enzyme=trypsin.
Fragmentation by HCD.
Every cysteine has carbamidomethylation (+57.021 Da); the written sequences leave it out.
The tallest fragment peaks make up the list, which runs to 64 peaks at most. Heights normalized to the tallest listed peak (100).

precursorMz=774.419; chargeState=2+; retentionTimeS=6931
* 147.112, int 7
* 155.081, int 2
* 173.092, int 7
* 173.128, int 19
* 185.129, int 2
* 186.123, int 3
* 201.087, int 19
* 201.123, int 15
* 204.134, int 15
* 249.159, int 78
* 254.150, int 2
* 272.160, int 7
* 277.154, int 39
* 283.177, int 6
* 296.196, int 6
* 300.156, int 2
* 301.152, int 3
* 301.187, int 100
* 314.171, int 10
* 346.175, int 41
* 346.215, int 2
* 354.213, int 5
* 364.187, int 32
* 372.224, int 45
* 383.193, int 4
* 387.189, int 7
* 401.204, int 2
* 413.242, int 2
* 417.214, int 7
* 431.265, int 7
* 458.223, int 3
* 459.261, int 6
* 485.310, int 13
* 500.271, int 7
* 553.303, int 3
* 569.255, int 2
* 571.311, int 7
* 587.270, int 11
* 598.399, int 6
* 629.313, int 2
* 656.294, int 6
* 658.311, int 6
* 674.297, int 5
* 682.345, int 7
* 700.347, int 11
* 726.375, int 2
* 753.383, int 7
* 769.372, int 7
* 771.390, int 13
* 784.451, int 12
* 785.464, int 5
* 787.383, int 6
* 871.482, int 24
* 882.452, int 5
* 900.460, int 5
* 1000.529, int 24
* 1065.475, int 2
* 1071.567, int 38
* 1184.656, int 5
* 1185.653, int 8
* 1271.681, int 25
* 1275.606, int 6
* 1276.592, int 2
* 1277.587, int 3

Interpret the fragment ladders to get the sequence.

Precursor m/z 774.419, charge 2+, neutral mass 1546.823 Da.

Beginning at water plus a proton (19.018), read the y ions from the C-terminus:
y1 147.112: +128.094 = K
y2 204.134: +57.022 = G
y3 301.187: +97.053 = P
y4 372.224: +71.037 = A
y5 485.310: +113.086 = L/I
y? 784.451: +299.141 = an unresolved gap
y? 871.482: +87.031 = S
y? 1000.529: +129.047 = E
y? 1071.567: +71.038 = A
y? 1184.656: +113.089 = L/I
y? 1271.681: +87.025 = S
Remainder from the last y ion to MH+: 276.15 = maybe L/I + Y; order not shown

b ions read from the N-terminal end; the starting point is a proton (1.007):
b2 277.154: +276.147 = maybe L/I + Y; order not shown
b3 364.187: +87.033 = S

The steps fix (276.147 Da)SLAES(299.141 Da)LAPGK, where a mass stands for residues that they leave open. L is written for L/I.

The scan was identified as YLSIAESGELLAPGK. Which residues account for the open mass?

- YL: calculated 276.147, observed 276.147
- GEL: calculated 299.148, observed 299.141
The whole peptide comes to 1546.824 Da, against 1546.823 measured.

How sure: firm, 99%
What each peak is:
147.11  y1
155.08  int PG
173.09  int AE-CO
173.13  int LS-CO
185.13  int IA
186.12  y2-H2O
201.09  int AE
201.12  int LS
204.13  y2
249.16  a2
254.15  int SIA-H2O
272.16  int SIA
277.15  b2
283.18  y3-H2O
300.16  int GEL
301.19  y3
314.17  int IAE
346.18  b3-H2O
354.21  y4-H2O
364.19  b3
372.22  y4
387.19  int SGEL
401.20  int SIAE
413.24  int GELL
459.26  b4-H2O
485.31  y5
784.45  y8
871.48  y9
1000.53  y10
1071.57  y11
1184.66  y12
1185.65  y12 isotope
1271.68  y13